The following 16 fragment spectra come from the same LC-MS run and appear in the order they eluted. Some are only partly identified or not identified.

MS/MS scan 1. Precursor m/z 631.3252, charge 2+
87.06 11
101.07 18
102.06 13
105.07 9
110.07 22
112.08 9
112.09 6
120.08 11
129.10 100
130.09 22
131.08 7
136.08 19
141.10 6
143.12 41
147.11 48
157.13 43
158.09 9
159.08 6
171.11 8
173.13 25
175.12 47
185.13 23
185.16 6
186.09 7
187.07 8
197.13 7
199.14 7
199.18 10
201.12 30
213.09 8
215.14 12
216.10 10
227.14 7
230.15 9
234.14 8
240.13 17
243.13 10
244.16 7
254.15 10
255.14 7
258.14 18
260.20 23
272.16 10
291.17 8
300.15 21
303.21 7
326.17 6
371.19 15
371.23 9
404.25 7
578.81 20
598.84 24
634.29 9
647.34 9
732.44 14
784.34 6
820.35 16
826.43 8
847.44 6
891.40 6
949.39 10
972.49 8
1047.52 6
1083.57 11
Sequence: (cam)-AIEMLGGELGSK (30%); else AIE(cam)MLGGELGSK (5%)
The peaks do not settle the modification site.
Identified fragments for the leading candidate: 101.07 is a1, 102.06 is E immonium, 129.10 is y1-H2O, 130.09 is y1-NH3, 147.11 is y1, 234.14 is y2, 291.17 is y3, 371.19 is b3, 404.25 is y4, 647.34 is y7

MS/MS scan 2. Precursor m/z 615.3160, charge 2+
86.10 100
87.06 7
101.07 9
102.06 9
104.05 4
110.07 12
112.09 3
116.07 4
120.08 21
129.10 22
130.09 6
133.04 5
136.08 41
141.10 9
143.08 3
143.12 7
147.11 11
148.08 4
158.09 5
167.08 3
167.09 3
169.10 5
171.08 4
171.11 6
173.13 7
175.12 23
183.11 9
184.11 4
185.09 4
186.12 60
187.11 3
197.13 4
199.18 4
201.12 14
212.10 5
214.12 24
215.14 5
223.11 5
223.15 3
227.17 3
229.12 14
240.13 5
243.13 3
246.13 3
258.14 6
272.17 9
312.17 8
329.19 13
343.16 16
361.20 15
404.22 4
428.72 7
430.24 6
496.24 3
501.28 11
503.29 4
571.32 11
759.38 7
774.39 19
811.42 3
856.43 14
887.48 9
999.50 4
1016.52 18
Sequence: (cam)-GVEIC(cam)IATPGR (70%)
Identified fragments: 86.10 is L/I immonium, 87.06 is a1, 102.06 is E immonium, 112.09 is R-NH3 immonium, 133.04 is C(cam) immonium, 158.09 is y1-NH3, 175.12 is y1, 186.12 is a2, 201.12 is internal-VE-CO, 214.12 is b2, 215.14 is internal-EI-CO, 229.12 is internal-VE, 243.13 is internal-EI, 312.17 is y3-NH3, 329.19 is y3, 343.16 is b3, 430.24 is y4, 501.28 is y5, 774.39 is y7, 887.48 is y8, 1016.52 is y9

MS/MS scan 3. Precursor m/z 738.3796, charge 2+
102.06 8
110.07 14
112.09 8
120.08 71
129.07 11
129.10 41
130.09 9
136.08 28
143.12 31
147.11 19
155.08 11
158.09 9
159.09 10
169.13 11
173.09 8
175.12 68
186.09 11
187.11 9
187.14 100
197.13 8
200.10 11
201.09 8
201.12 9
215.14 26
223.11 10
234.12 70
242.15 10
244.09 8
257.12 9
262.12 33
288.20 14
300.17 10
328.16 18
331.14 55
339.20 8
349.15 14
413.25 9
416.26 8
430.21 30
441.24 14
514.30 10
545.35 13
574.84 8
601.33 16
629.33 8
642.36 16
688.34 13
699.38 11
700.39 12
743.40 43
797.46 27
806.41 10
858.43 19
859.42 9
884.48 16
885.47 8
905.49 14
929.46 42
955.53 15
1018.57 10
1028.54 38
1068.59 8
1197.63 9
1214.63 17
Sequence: (cam)-GFSVVADTPELQR (65%)
Identified fragments: 102.06 is E immonium, 112.09 is R-NH3 immonium, 120.08 is F immonium, 158.09 is y1-NH3, 175.12 is y1, 187.11 is internal-SV, 234.12 is a2, 242.15 is internal-LQ, 262.12 is b2, 331.14 is b3-H2O, 349.15 is b3, 416.26 is y3, 430.21 is b4-H2O, 642.36 is y5, 743.40 is y6, 858.43 is y7, 929.46 is y8, 1028.54 is y9, 1214.63 is y11

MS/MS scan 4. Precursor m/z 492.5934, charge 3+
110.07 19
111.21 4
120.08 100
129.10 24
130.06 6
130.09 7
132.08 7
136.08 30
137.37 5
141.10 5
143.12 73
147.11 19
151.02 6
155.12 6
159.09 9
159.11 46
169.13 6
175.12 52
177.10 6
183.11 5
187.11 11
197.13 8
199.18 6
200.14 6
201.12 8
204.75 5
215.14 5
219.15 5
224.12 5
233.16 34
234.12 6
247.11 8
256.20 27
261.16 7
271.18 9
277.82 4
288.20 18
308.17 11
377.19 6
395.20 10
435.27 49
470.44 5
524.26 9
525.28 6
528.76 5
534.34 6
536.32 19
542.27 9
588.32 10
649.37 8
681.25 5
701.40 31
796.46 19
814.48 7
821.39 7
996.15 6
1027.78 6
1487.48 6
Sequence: (cam)-LHSFLGDDVFLR (70%)
Identified fragments: 110.07 is H immonium, 120.08 is F immonium, 143.12 is a1, 175.12 is y1, 233.16 is internal-FL-CO, 261.16 is internal-FL, 271.18 is y2-NH3, 288.20 is y2, 308.17 is b2, 377.19 is b3-H2O, 395.20 is b3, 435.27 is y3, 524.26 is b4-H2O, 534.34 is y4, 542.27 is b4, 649.37 is y5

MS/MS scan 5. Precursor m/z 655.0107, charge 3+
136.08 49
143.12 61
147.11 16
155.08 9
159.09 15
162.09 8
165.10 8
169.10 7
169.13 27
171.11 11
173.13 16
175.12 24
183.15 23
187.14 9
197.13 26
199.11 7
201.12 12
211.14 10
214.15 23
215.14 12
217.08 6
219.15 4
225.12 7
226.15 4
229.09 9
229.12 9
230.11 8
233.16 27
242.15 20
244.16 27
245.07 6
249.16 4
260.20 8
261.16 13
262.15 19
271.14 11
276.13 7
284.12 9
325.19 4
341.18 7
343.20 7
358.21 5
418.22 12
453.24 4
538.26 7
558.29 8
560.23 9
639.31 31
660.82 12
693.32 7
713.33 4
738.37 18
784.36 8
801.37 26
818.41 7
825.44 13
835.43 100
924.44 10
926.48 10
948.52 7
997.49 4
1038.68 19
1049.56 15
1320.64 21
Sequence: (cam)-LATQSNEITIPVTFESR (85%)
Identified fragments: 143.12 is a1, 169.13 is internal-PV-CO, 171.11 is b1, 173.13 is internal-VT-CO, 175.12 is y1, 183.15 is internal-IP-CO, 187.14 is internal-IT-CO, 197.13 is internal-PV, 201.12 is internal-VT, 211.14 is internal-IP, 214.15 is a2, 215.14 is internal-IT, 217.08 is internal-ES, 230.11 is internal-TQ, 242.15 is b2, 262.15 is y2, 325.19 is b3-H2O, 343.20 is b3, 418.22 is y7++, 453.24 is b4-H2O, 538.26 is y4, 558.29 is b5, 639.31 is y5, 738.37 is y6, 801.37 is b7, 818.41 is y7-NH3, 835.43 is y7, 948.52 is y8, 997.49 is b9-H2O, 1049.56 is y9

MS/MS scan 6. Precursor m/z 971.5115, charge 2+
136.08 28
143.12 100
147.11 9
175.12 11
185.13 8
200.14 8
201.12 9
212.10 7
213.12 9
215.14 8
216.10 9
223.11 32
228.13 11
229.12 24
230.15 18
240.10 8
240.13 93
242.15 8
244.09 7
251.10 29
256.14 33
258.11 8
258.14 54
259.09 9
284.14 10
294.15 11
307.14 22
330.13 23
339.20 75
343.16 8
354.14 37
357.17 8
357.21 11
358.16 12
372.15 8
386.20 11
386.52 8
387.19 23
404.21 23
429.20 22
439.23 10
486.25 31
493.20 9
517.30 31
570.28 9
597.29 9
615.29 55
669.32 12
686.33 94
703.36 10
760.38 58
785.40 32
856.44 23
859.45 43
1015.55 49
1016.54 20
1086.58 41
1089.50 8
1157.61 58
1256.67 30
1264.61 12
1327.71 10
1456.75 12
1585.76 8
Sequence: (cam)-LSVEEAVAAGVVGGEIQEK (70%)
Identified fragments: 143.12 is a1, 147.11 is y1, 201.12 is internal-VE-CO, 228.13 is internal-AGV, 229.12 is internal-VE, 230.15 is a2, 240.10 is internal-QE-H2O, 240.13 is b2-H2O, 242.15 is internal-IQ, 244.09 is internal-GGE, 258.11 is internal-QE, 258.14 is b2, 259.09 is internal-EE, 330.13 is internal-EEA, 339.20 is b3-H2O, 343.16 is internal-VGGE, 357.17 is internal-GGEI, 357.21 is b3, 386.20 is y3-H2O, 387.19 is y3-NH3, 404.21 is y3, 429.20 is internal-VEEA, 486.25 is b4, 517.30 is y4, 597.29 is b5-H2O, 615.29 is b5, 686.33 is b6, 703.36 is y6, 760.38 is y7, 785.40 is b7, 856.44 is b8, 859.45 is y8, 1015.55 is y10, 1086.58 is y11, 1157.61 is y12, 1256.67 is y13, 1327.71 is y14, 1456.75 is y15

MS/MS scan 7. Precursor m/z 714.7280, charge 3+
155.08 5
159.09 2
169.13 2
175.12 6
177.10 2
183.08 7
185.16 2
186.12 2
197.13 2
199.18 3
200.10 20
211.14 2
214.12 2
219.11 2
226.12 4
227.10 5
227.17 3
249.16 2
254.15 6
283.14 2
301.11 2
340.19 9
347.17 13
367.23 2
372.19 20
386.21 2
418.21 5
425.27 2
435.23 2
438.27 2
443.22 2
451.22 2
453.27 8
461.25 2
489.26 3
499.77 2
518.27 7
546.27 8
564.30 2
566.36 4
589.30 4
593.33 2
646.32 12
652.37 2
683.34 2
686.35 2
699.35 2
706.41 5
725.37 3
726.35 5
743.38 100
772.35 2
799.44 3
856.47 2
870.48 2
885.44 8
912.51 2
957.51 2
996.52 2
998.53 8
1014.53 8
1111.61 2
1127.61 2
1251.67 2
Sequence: unidentified

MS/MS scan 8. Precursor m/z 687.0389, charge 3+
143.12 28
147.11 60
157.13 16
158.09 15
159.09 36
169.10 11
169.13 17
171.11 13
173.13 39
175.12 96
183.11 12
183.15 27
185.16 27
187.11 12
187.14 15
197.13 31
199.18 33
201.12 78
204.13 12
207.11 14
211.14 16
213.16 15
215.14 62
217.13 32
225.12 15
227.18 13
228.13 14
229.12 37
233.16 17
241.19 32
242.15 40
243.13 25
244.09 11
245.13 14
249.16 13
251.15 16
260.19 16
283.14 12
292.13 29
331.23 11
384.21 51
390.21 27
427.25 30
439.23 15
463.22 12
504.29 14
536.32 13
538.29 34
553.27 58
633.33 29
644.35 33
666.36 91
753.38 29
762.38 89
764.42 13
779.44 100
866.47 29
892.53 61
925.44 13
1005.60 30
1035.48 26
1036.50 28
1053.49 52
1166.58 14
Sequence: HLGPVEEYQLLLQVTYR as its M+1 isotope (99%)
Identified fragments: 158.09 is y1-NH3, 175.12 is y1, 251.15 is b2, 439.23 is y3, 463.22 is b8++, 504.29 is b5, 538.29 is y4, 633.33 is b6, 666.36 is y5, 762.38 is b7, 779.44 is y6, 892.53 is y7, 925.44 is b8, 1005.60 is y8, 1035.48 is b9-H2O, 1053.49 is b9, 1166.58 is b10

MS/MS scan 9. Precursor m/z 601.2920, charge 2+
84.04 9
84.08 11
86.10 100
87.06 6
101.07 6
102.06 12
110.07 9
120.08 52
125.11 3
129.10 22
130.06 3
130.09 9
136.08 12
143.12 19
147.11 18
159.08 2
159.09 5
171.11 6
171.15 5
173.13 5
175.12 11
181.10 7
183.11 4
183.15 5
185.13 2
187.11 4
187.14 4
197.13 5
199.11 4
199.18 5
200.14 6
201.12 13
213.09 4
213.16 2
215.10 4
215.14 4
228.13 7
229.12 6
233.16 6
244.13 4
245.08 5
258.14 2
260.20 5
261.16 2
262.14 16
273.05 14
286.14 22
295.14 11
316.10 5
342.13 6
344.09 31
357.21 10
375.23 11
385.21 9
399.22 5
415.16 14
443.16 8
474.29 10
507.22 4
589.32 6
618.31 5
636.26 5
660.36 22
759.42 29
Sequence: C(pyrocam)EAVVADVLDK (75%)
Identified fragments: 84.04 is E-H2O immonium, 84.08 is K-NH3 immonium, 86.10 is L/I immonium, 102.06 is E immonium, 129.10 is y1-H2O, 130.09 is y1-NH3, 143.12 is internal-AV-CO, 147.11 is y1, 171.11 is internal-AV, 187.11 is internal-DV-CO, 201.12 is internal-LD-CO, 213.16 is internal-VL, 215.10 is internal-DV, 229.12 is internal-LD, 244.13 is y2-H2O, 262.14 is y2, 273.05 is b2, 286.14 is internal-VAD, 316.10 is a3, 344.09 is b3, 357.21 is y3-H2O, 375.23 is y3, 385.21 is internal-VVAD, 399.22 is internal-EAVV, 415.16 is a4, 443.16 is b4, 474.29 is y4, 589.32 is y5, 660.36 is y6, 759.42 is y7

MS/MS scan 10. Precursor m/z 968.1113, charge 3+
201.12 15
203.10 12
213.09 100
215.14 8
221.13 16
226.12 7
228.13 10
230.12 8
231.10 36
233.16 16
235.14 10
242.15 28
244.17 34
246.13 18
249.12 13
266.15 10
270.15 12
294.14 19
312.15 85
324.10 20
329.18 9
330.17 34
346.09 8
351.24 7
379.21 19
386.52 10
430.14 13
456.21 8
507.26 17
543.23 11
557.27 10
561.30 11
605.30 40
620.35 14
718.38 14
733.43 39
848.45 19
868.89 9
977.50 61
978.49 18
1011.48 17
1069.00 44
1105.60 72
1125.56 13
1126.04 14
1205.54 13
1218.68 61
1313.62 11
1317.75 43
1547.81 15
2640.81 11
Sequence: ETVYC(cam)LN(deam)DDDETEVLKEDIIQGFR (99%)
Identified fragments: 201.12 is internal-TV, 203.10 is a2, 213.09 is b2-H2O, 231.10 is b2, 242.15 is internal-IQ, 312.15 is b3-H2O, 324.10 is internal-YC(cam), 330.17 is b3, 346.09 is internal-N(deam)DD, 379.21 is y3, 507.26 is y4, 620.35 is y5, 733.43 is y6, 848.45 is y7, 977.50 is y8, 1011.48 is y17++, 1069.00 is y18++, 1105.60 is y9, 1205.54 is y20++, 1218.68 is y10, 1317.75 is y11

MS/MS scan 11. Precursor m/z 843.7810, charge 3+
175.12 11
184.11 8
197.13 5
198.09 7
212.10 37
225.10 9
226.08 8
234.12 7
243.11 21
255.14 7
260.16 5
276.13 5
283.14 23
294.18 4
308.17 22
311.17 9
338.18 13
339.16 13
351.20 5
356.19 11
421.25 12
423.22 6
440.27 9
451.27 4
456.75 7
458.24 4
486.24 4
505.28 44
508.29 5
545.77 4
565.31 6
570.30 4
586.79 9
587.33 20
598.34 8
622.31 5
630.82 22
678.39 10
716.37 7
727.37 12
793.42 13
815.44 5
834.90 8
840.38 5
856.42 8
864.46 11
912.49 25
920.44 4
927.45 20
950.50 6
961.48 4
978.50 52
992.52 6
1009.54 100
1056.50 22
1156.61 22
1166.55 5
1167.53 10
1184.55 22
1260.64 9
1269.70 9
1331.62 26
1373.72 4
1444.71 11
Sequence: (cam)-LHLSGIDANPNALFPPVEFPAPR (45%); else LH(cam)LSGIDANPNALFPPVEFPAPR (25%)
The peaks do not settle the modification site.
Identified fragments for the leading candidate: 175.12 is y1, 184.11 is internal-NP-CO, 197.13 is internal-PV, 212.10 is internal-NP, 255.14 is y2-NH3, 283.14 is internal-ANP, 294.18 is internal-PPV, 308.17 is b2, 338.18 is internal-HLS, 421.25 is b3, 423.22 is internal-PPVE, 440.27 is y4, 456.75 is y8++, 505.28 is y9++, 508.29 is b4, 565.31 is b5, 570.30 is y5-NH3, 586.79 is b11-NH3++, 587.33 is y5, 622.31 is b12-NH3++, 630.82 is b12++, 678.39 is b6, 716.37 is y6, 793.42 is b7, 815.44 is y7, 864.46 is b8, 912.49 is y8, 950.50 is a9, 961.48 is b9-NH3, 978.50 is b9, 992.52 is y9-NH3, 1009.54 is y9, 1156.61 is y10, 1260.64 is b12, 1269.70 is y11, 1373.72 is b13

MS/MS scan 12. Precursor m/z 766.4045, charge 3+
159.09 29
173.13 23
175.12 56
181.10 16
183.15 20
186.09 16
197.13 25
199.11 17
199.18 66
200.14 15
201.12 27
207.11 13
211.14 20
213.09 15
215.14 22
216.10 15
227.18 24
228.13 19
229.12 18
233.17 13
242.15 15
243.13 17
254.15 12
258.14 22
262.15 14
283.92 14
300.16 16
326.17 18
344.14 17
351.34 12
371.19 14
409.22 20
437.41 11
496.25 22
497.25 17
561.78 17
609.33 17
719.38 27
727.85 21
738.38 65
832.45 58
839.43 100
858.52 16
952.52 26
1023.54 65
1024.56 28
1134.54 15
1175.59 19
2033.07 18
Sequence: (cam)-AKDFSLILDDVAITELSFSR (55%); else AKD(cam)FSLILDDVAITELSFSR (15%); else AK(cam)DFSLILDDVAITELSFSR (5%)
The peaks do not settle the modification site.
Identified fragments for the leading candidate: 173.13 is internal-SL-CO, 175.12 is y1, 197.13 is internal-IT-H2O, 199.18 is internal-LI-CO, 201.12 is internal-SL, 215.14 is internal-IT, 227.18 is internal-LI, 229.12 is internal-LD, 243.13 is internal-EL, 262.15 is y2, 344.14 is internal-LDD, 409.22 is y3, 496.25 is y4, 609.33 is y5, 719.38 is b6, 738.38 is y6, 832.45 is b7, 839.43 is y7, 952.52 is y8, 1023.54 is y9, 1175.59 is b10

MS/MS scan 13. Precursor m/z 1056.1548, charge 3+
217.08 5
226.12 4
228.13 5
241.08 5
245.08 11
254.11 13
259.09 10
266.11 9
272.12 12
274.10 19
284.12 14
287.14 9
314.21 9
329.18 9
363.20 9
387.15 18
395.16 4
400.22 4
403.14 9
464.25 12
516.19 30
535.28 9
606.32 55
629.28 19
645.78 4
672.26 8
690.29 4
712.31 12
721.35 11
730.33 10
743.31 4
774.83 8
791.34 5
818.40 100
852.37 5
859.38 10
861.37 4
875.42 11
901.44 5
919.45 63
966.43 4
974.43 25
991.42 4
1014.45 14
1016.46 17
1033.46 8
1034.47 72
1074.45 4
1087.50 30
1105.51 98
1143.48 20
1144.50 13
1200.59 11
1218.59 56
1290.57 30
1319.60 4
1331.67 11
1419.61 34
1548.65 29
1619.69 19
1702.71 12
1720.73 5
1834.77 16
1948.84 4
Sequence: (carb)-ASADELTFHEFEEATNLLADTPDAATTSR (25%)
Identified fragments: 217.08 is internal-DT, 228.13 is internal-NL, 241.08 is internal-EE-H2O, 245.08 is internal-DE, 259.09 is internal-EE, 274.10 is internal-SAD, 284.12 is internal-PDA, 287.14 is internal-ATN, 329.18 is internal-TNL, 363.20 is y3, 400.22 is internal-ATNL, 403.14 is internal-SADE, 464.25 is y4, 535.28 is y5, 606.32 is y6, 721.35 is y7, 818.40 is y8, 852.37 is b15-H2O++, 861.37 is b15++, 901.44 is y9-H2O, 919.45 is y9, 1016.46 is y10-H2O, 1034.47 is y10, 1087.50 is y11-H2O, 1105.51 is y11, 1144.50 is b10, 1200.59 is y12-H2O, 1218.59 is y12, 1331.67 is y13, 1948.84 is b17

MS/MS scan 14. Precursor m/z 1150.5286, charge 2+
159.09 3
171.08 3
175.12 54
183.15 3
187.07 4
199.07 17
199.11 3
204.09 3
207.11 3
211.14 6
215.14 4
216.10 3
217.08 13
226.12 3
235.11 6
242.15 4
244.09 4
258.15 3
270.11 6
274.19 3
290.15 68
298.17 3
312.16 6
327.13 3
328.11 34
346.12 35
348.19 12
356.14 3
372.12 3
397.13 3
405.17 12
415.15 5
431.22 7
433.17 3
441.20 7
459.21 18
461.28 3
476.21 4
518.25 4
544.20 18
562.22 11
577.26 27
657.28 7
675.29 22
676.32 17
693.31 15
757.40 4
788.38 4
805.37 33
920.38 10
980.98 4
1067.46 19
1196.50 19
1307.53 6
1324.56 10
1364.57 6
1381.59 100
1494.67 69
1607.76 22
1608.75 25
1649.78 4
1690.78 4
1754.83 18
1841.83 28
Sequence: N(deam)TEISFILGQEFDEVTADDR (99%)
Identified fragments: 175.12 is y1, 187.07 is internal-AD, 199.07 is b2-H2O, 207.11 is internal-SF-CO, 217.08 is b2, 235.11 is internal-SF, 290.15 is y2, 328.11 is b3-H2O, 346.12 is b3, 348.19 is internal-ISF, 405.17 is y3, 431.22 is a4, 441.20 is b4-H2O, 459.21 is b4, 461.28 is internal-ISFI, 476.21 is y4, 577.26 is y5, 675.29 is b6-H2O, 676.32 is y6, 693.31 is b6, 788.38 is b7-H2O, 805.37 is y7, 1067.46 is y9, 1196.50 is y10, 1307.53 is y11-NH3, 1324.56 is y11, 1364.57 is y12-NH3, 1381.59 is y12, 1494.67 is y13, 1607.76 is y14, 1608.75 is y14 isotope, 1754.83 is y15, 1841.83 is y16

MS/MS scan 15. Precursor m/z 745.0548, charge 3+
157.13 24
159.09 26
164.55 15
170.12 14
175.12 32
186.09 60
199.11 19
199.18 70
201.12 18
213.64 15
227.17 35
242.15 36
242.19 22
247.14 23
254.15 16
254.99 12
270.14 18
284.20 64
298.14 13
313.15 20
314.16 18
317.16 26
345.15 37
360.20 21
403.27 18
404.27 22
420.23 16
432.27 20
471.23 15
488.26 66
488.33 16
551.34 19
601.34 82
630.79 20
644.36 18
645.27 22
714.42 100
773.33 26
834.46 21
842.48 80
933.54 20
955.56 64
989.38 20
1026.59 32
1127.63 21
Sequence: (cam)-TWWNQFSVTALQLLQANR (65%)
Identified fragments: 159.09 is W immonium, 175.12 is y1, 186.09 is internal-AN, 199.18 is internal-LL-CO, 201.12 is internal-VT, 227.17 is internal-LL, 242.15 is internal-LQ, 317.16 is a2, 345.15 is b2, 360.20 is y3, 471.23 is y4-NH3, 488.26 is y4, 601.34 is y5, 645.27 is b4, 714.42 is y6, 773.33 is b5, 842.48 is y7, 955.56 is y8, 1026.59 is y9

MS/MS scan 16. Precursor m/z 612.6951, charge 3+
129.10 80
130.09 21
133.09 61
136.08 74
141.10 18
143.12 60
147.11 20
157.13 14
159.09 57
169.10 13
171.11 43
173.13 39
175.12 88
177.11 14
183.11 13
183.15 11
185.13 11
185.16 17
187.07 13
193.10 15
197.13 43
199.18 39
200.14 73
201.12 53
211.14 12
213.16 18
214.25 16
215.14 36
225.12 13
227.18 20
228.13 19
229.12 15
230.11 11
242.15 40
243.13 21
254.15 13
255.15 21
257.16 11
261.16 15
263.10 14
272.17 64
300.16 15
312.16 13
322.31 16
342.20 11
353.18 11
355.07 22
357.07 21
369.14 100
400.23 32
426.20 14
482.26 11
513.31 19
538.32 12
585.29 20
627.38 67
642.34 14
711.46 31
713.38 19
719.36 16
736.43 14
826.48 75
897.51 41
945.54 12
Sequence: (cam)-GLDTVVALLADVVLQPR (35%)
Identified fragments: 175.12 is y1, 200.14 is a2, 228.13 is b2, 255.15 is y2-NH3, 257.16 is y4++, 272.17 is y2, 300.16 is internal-LAD, 400.23 is y3, 426.20 is b4-H2O, 513.31 is y4, 642.34 is b6, 711.46 is y6, 713.38 is b7, 897.51 is y8

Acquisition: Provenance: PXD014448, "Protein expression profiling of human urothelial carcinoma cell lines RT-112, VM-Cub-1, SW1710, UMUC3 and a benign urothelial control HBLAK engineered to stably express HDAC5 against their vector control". Organism: Homo sapiens. The digest was prepared with trypsin. The instrument was Q Exactive, and the fragmentation method was HCD.